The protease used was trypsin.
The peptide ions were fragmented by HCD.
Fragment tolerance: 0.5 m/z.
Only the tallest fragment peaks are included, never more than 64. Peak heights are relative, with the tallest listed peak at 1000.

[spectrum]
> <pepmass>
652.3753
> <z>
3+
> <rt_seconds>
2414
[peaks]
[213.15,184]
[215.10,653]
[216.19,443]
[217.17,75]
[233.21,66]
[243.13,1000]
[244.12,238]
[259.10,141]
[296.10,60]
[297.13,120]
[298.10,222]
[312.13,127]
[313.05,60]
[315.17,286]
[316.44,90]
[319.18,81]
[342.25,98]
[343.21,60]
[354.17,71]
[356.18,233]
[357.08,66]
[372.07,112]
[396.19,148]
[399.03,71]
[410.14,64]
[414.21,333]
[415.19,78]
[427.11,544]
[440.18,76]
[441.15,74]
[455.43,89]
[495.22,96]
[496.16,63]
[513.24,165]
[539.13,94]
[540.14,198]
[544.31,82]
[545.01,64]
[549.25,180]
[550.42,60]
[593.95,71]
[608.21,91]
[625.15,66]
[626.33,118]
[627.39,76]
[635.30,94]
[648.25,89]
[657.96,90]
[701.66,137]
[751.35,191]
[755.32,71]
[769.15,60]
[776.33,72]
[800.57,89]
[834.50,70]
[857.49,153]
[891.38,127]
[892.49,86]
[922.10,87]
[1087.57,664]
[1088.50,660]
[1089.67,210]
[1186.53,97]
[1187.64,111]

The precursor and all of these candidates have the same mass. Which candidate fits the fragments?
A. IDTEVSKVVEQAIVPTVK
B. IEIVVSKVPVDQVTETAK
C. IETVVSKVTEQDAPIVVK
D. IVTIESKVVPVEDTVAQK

Select B (IEIVVSKVPVDQVTETAK). Matched b and y ions: 1 for A, 19 for B, 6 for C and 4 for D.

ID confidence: 99%
Peaks accounted for:
  319.18 y3
  549.25 y5
  648.25 y6
  776.33 y7
  891.38 y8
  1087.57 y10
  544.31 y10^2+
  1186.53 y11
  593.95 y11^2+
  657.96 y12^2+
  701.66 y13^2+
  800.57 y15^2+
  857.49 y16^2+
  243.13 b2
  356.18 b3
  215.10 a2
  751.35 y14^2+ or b7-H2O
  357.08 b3 M+1
  550.42 y5 M+1
  892.49 y8 M+1